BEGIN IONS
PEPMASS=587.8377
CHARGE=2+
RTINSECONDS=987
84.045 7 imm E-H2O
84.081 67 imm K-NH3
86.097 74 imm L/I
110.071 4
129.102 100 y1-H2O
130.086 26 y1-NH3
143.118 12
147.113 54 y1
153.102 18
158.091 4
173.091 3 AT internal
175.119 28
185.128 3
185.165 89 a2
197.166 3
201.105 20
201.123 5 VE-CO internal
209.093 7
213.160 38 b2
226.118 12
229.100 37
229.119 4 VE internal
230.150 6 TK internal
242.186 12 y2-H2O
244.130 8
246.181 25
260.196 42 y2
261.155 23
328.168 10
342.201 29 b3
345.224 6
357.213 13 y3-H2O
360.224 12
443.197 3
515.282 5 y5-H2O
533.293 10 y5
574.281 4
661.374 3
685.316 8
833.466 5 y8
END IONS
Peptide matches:
1. LVEATKGTDLK: 0.99
Elemental formula: C51H91N13O18; Theoretical neutral mass: 1173.6605 Da; Precursor mass error: +0.3 ppm; Matched intensity: 70%; Cleavages seen: 5 of 10; Protein: Triosephosphate isomerase (tpiA, A0A0B6AIL8); Precursor neutral mass: 1173.661 Da; Residues whose order the peaks leave open: L1-V2, A4-K6, G7-D9

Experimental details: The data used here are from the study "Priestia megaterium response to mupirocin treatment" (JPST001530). Derived from Priestia megaterium NBRC 15308 = ATCC 14581. Experimental condition: strain: NBRC 15308 (ATCC 14581). The digest was prepared with trypsin. These spectra were measured on Q Exactive.